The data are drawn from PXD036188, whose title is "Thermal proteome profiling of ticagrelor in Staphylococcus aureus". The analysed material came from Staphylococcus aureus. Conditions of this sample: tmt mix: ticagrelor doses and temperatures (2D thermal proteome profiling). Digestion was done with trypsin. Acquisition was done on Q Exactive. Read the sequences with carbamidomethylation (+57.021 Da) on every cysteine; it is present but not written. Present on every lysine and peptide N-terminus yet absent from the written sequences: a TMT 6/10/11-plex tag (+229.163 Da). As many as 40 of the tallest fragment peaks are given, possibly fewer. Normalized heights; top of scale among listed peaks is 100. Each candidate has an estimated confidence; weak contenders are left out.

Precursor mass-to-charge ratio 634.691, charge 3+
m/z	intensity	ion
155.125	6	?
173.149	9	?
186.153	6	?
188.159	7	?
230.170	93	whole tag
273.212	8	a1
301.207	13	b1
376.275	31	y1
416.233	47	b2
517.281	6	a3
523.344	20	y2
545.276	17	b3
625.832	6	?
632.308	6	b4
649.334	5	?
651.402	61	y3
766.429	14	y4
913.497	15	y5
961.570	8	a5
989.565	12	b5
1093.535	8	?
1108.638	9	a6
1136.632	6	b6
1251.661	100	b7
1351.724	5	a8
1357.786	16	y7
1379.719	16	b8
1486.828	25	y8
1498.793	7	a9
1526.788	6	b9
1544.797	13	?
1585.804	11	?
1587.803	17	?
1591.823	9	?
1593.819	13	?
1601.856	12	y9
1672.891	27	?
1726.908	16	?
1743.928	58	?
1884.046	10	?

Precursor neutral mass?
1901.051 Da, found by subtracting 1.00728 from the m/z and multiplying the difference by 3.

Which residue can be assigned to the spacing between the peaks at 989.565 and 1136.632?
The peaks are 147.067 apart, matching phenylalanine (F) with residue mass 147.068.

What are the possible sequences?
#1 ADESKFDQFK | 99%

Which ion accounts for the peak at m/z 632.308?
m/z 632.308 = b4; the first 4 residues (ADES), charge 1+.

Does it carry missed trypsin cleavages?
After K5; 1 in total.

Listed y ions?
y1, y2, y3, y4, y5, y7, y8 and y9.